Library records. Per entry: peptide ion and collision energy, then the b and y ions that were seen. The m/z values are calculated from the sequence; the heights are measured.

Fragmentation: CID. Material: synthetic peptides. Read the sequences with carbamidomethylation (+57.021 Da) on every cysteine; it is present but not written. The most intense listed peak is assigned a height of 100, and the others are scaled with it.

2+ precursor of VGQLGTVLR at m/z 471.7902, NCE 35
x=157.097 | intensity=5.0 | annotation=b2+
x=175.119 | intensity=21.0 | annotation=y1+
x=244.663 | intensity=2.0 | annotation=y4++
x=273.174 | intensity=1.0 | annotation=y5++
x=285.156 | intensity=34.0 | annotation=b3+
x=288.203 | intensity=22.0 | annotation=y2+
x=387.271 | intensity=13.0 | annotation=y3+
x=393.745 | intensity=24.0 | annotation=y7++
x=398.240 | intensity=43.0 | annotation=b4+
x=422.256 | intensity=8.0 | annotation=y8++
x=455.261 | intensity=22.0 | annotation=b5+
x=488.319 | intensity=16.0 | annotation=y4+
x=545.341 | intensity=100.0 | annotation=y5+
x=556.309 | intensity=4.0 | annotation=b6+
x=655.377 | intensity=5.0 | annotation=b7+
x=658.425 | intensity=39.0 | annotation=y6+
x=768.461 | intensity=8.0 | annotation=b8+
x=786.483 | intensity=3.0 | annotation=y7+
x=843.505 | intensity=8.0 | annotation=y8+

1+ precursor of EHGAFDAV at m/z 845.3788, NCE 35
x=267.109 | intensity=3.3 | annotation=b2+
x=324.130 | intensity=4.4 | annotation=b3+
x=395.167 | intensity=8.9 | annotation=b4+
x=451.219 | intensity=3.3 | annotation=y4+
x=542.236 | intensity=21.1 | annotation=b5+
x=579.277 | intensity=13.3 | annotation=y6+
x=657.263 | intensity=38.9 | annotation=b6+
x=716.336 | intensity=6.7 | annotation=y7+
x=728.300 | intensity=100.0 | annotation=b7+

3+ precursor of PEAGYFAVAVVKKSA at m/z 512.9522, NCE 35
x=177.087 | intensity=2.6 | annotation=y2+
x=227.103 | intensity=17.9 | annotation=b2+
x=266.676 | intensity=2.6 | annotation=y5++
x=298.140 | intensity=7.7 | annotation=b3+
x=305.182 | intensity=7.7 | annotation=y3+
x=316.211 | intensity=7.7 | annotation=y6++
x=351.729 | intensity=21.8 | annotation=y7++
x=355.161 | intensity=2.6 | annotation=b4+
x=401.263 | intensity=12.8 | annotation=y8++
x=433.277 | intensity=17.9 | annotation=y4+
x=436.782 | intensity=9.0 | annotation=y9++
x=518.225 | intensity=5.1 | annotation=b5+
x=532.345 | intensity=23.1 | annotation=y5+
x=591.848 | intensity=9.0 | annotation=y11++
x=616.837 | intensity=2.6 | annotation=b12++
x=620.358 | intensity=19.2 | annotation=y12++
x=631.414 | intensity=30.8 | annotation=y6+
x=655.877 | intensity=100.0 | annotation=y13++
x=665.293 | intensity=28.2 | annotation=b6+
x=680.885 | intensity=14.1 | annotation=b13++
x=702.451 | intensity=39.7 | annotation=y7+
x=720.398 | intensity=66.7 | annotation=y14++
x=724.401 | intensity=2.6 | annotation=b14++
x=736.330 | intensity=41.0 | annotation=b7+
x=801.519 | intensity=9.0 | annotation=y8+
x=835.398 | intensity=12.8 | annotation=b8+
x=872.556 | intensity=3.8 | annotation=y9+
x=906.436 | intensity=11.5 | annotation=b9+
x=1005.504 | intensity=3.8 | annotation=b10+
x=1104.572 | intensity=1.3 | annotation=b11+

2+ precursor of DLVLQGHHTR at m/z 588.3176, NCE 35
x=175.119 | intensity=3.0 | annotation=y1+
x=229.118 | intensity=38.0 | annotation=b2+
x=276.167 | intensity=19.0 | annotation=y2+
x=304.157 | intensity=2.0 | annotation=y5++
x=328.187 | intensity=50.0 | annotation=b3+
x=368.186 | intensity=3.0 | annotation=y6++
x=413.226 | intensity=38.0 | annotation=y3+
x=424.728 | intensity=53.0 | annotation=y7++
x=441.271 | intensity=13.0 | annotation=b4+
x=474.262 | intensity=62.0 | annotation=y8++
x=530.804 | intensity=51.0 | annotation=y9++
x=550.284 | intensity=26.0 | annotation=y4+
x=569.329 | intensity=9.0 | annotation=b5+
x=607.306 | intensity=100.0 | annotation=y5+
x=626.351 | intensity=5.0 | annotation=b6+
x=735.365 | intensity=90.0 | annotation=y6+
x=763.410 | intensity=26.0 | annotation=b7+
x=848.449 | intensity=73.0 | annotation=y7+
x=900.469 | intensity=23.0 | annotation=b8+
x=947.517 | intensity=23.0 | annotation=y8+
x=1001.516 | intensity=9.0 | annotation=b9+

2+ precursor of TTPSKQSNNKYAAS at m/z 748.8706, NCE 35
x=411.187 | intensity=1.0 | annotation=y4+
x=515.282 | intensity=3.0 | annotation=b5+
x=539.282 | intensity=2.0 | annotation=y5+
x=555.781 | intensity=2.0 | annotation=y10++
x=599.297 | intensity=1.0 | annotation=y11++
x=625.312 | intensity=7.0 | annotation=b11++
x=643.341 | intensity=3.0 | annotation=b6+
x=647.823 | intensity=100.0 | annotation=y12++
x=660.831 | intensity=9.0 | annotation=b12++
x=696.349 | intensity=10.0 | annotation=b13++
x=698.347 | intensity=3.0 | annotation=y13++
x=730.373 | intensity=5.0 | annotation=b7+
x=844.416 | intensity=1.0 | annotation=b8+
x=854.400 | intensity=5.0 | annotation=y8+
x=958.459 | intensity=2.0 | annotation=b9+
x=982.459 | intensity=3.0 | annotation=y9+
x=1086.554 | intensity=6.0 | annotation=b10+
x=1294.639 | intensity=6.0 | annotation=y12+

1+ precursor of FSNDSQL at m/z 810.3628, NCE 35
x=260.160 | intensity=3.0 | annotation=y2+
x=347.193 | intensity=4.0 | annotation=y3+
x=349.151 | intensity=4.0 | annotation=b3+
x=462.219 | intensity=3.0 | annotation=y4+
x=464.178 | intensity=31.0 | annotation=b4+
x=551.210 | intensity=31.0 | annotation=b5+
x=576.262 | intensity=9.0 | annotation=y5+
x=663.294 | intensity=5.0 | annotation=y6+
x=679.268 | intensity=100.0 | annotation=b6+